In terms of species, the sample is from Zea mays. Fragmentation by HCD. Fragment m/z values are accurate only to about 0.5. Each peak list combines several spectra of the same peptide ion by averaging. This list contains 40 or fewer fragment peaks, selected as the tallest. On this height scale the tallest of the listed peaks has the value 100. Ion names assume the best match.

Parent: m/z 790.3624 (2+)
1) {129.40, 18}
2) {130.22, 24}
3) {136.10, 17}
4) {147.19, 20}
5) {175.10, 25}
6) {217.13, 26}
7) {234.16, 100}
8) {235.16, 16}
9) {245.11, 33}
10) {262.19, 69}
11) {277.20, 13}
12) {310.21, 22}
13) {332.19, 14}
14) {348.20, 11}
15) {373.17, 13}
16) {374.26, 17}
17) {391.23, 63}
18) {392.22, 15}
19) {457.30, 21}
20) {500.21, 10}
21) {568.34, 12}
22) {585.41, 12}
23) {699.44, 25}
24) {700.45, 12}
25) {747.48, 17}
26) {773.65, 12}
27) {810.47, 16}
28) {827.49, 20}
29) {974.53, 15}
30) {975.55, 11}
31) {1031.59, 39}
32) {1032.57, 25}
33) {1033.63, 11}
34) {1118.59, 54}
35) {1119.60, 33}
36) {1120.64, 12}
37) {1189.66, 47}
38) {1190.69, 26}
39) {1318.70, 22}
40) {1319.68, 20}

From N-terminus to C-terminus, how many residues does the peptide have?
Number of residues: 13.

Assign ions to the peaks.
234.16 a2 | 262.19 b2 | 391.23 b3 | 1118.59 y9 | 1189.66 y10 | 1031.59 y8 | 245.11 b2-NH3 | 1119.60 y9 13C | 1190.69 y10 13C | 1032.57 y8 13C | 699.44 y5 | 130.22 y1-NH3 | 1318.70 y11 | 310.21 y2 | 457.30 y3 | 827.49 y6 | 147.19 y1 | 1319.68 y11 13C | 374.26 b3-NH3 | 136.10 imm Y | 810.47 y6-NH3 | 392.22 b3 13C | 974.53 y7 | 373.17 b3-H2O | 585.41 y4 | 568.34 y4-NH3 | 700.45 y5 13C | 975.55 y7 13C

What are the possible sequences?
NFEASGFQNQFYK
P(correct): 0.99
Lower-ranked matches: n/a

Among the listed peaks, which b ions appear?
b2 and b3.

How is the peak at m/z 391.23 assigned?
The m/z 391.23 peak is b3, meaning the first 3 residues (NFE), charge 1+.